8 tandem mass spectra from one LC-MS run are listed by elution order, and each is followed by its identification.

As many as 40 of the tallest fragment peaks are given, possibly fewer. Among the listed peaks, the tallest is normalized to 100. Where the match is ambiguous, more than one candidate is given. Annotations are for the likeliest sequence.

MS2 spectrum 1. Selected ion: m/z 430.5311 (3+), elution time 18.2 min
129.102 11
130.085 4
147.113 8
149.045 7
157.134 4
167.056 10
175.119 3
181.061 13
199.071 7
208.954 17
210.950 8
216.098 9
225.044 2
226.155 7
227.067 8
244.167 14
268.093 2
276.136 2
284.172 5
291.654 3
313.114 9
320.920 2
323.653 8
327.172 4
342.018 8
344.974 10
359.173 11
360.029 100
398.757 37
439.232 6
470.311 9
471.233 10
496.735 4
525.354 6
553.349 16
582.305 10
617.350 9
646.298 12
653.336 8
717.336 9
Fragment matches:
147.113 → y1
284.172 → y2
646.298 → y5
323.653 → y5 2+
717.336 → y6
359.173 → y6 2+
129.102 → y1-H2O
130.085 → y1-NH3
291.654 → y5-CH4SO 2+
653.336 → y6-CH4SO
327.172 → y6-CH4SO 2+
471.233 → y8-NH3 2+
227.067 → b2-H2O
Ranking:
- EDSQLASM[+15.9949]QHK - 90%

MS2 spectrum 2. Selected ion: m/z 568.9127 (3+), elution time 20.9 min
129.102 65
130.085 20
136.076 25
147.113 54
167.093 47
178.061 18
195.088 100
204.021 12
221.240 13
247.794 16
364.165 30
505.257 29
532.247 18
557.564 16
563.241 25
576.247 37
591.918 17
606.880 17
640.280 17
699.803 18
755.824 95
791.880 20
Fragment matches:
147.113 → y1
364.165 → y3
576.247 → y5
755.824 → y13 2+
195.088 → b2
129.102 → y1-H2O
130.085 → y1-NH3
167.093 → a2
563.241 → parent-NH3 3+
136.076 → immonium Y
Ranking:
- GHTGERPYAC[+57.0215]PDC[+57.0215]GK - 90%

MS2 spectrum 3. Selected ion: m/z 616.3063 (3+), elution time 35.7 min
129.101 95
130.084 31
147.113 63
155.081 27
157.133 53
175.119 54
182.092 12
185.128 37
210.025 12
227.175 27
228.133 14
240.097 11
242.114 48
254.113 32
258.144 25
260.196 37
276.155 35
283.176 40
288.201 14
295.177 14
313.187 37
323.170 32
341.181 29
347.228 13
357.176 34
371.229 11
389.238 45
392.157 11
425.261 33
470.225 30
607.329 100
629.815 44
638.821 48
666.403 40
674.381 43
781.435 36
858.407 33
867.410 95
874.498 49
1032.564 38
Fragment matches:
175.119 → y1
288.201 → y2
425.261 → y3
666.403 → y5
781.435 → y6
638.821 → y10 2+
867.410 → y14 2+
185.128 → b2
629.815 → y10-H2O 2+
858.407 → y14-H2O 2+
157.133 → a2
357.176 → int. DLQ
Ranking:
- IAEQEHTQEDLQHLR - 99%
Likely also present: QAASSLQQASLK [z=2] - y1 147.113, y2 260.196, y3 347.228, y6 674.381, y8 874.498, y10 1032.564

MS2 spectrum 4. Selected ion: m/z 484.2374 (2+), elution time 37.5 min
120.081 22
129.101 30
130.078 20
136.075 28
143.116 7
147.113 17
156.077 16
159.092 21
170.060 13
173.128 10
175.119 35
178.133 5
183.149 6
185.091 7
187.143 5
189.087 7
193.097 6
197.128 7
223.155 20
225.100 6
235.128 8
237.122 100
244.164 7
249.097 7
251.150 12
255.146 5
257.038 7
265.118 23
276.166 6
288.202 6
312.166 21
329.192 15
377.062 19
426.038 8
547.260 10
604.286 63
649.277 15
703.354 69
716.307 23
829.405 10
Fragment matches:
175.119 → y1
329.192 → y3
547.260 → y5
604.286 → y6
703.354 → y7
265.118 → b2
312.166 → y3-NH3
237.122 → a2
136.075 → immonium Y
Ranking:
- TYVGSMPGR - 99%

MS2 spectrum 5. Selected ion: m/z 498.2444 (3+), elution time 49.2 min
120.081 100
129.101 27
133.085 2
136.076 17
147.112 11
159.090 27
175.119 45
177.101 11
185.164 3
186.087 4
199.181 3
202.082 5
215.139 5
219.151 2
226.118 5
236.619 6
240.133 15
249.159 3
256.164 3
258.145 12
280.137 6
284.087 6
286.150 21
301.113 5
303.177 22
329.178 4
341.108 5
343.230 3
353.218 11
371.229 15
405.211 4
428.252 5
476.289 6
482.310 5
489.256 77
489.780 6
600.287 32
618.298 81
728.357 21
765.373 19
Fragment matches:
175.119 → y1
303.177 → y2
489.256 → y3
618.298 → y4
765.373 → y5
258.145 → b2
371.229 → b3
428.252 → b4
728.357 → b7
286.150 → y2-NH3
236.619 → y3-NH3 2+
600.287 → y4-H2O
240.133 → b2-H2O
353.218 → b3-H2O
343.230 → a3
186.087 → int. GQ
301.113 → int. GQD
120.081 → immonium F
159.090 → immonium W
Ranking:
- KEIGQDGFEWQR - 99%

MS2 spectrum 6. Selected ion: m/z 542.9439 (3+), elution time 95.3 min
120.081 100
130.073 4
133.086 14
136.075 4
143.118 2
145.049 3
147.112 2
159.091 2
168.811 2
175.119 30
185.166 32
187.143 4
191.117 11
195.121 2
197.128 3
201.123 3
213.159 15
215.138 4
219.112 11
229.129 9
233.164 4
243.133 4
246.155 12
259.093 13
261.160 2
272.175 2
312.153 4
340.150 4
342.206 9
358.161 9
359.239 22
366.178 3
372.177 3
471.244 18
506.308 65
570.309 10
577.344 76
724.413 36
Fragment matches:
175.119 → y1
246.155 → y2
359.239 → y3
506.308 → y4
577.344 → y5
724.413 → y6
213.159 → b2
471.244 → b4
570.309 → b5
229.129 → y2-NH3
185.166 → a2
191.117 → int. FA-CO
215.138 → int. IE-CO
219.112 → int. FA
233.164 → int. FI-CO
243.133 → int. IE
259.093 → int. EE
261.160 → int. FI
340.150 → int. EEV-H2O
358.161 → int. EEV
366.178 → int. FAF
372.177 → int. IEE
120.081 → immonium F
Ranking:
- VIEEVSDMFAFIAR - 99%

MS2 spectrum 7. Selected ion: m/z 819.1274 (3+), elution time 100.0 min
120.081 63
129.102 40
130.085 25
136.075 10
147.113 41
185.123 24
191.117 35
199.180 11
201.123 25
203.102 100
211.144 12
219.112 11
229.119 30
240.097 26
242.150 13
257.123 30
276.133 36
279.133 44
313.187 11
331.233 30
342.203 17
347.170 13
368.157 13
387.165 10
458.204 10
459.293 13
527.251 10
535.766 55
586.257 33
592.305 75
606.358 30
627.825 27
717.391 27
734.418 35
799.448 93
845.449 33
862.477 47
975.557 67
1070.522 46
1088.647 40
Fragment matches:
147.113 → y1
331.233 → y3
459.293 → y4
606.358 → y5
734.418 → y6
862.477 → y7
975.557 → y8
1088.647 → y9
1070.522 → b10
129.102 → y1-H2O
130.085 → y1-NH3
717.391 → y6-NH3
845.449 → y7-NH3
313.187 → int. QLA
347.170 → int. FQA
120.081 → immonium F
Ranking:
- AALSSQQQQQLALLLQQFQALK - 90%

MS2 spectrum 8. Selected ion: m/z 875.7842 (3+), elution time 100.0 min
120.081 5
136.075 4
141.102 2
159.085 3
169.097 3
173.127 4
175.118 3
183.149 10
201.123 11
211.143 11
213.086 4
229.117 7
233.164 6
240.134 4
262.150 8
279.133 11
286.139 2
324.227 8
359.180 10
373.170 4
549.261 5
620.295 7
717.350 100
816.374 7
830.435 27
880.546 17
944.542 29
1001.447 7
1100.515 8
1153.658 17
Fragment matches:
175.118 → y1
262.150 → y2
549.261 → y5
620.295 → y6
717.350 → y7
359.180 → y7 2+
830.435 → y8
1153.658 → y11
816.374 → b7
1001.447 → b10
1100.515 → b11
233.164 → a2
141.102 → int. PA-CO
169.097 → int. PA
173.127 → int. SL-CO
183.149 → int. PL-CO
201.123 → int. SL
211.143 → int. PL
213.086 → int. DP
229.117 → int. DL
240.134 → int. PAA
286.139 → int. DLG
324.227 → int. PLL
373.170 → int. SLGD
120.081 → immonium F
Ranking:
- LFDDPDLGGAVSLGDPLLLPAASESR - 90%

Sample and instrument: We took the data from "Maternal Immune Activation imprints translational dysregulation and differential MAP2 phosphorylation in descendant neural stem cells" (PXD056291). The sample originates from Mus musculus. The sample: material: neural stem cell line from fetal forebrain. Digestion of the proteins employed trypsin. MS used: Q Exactive.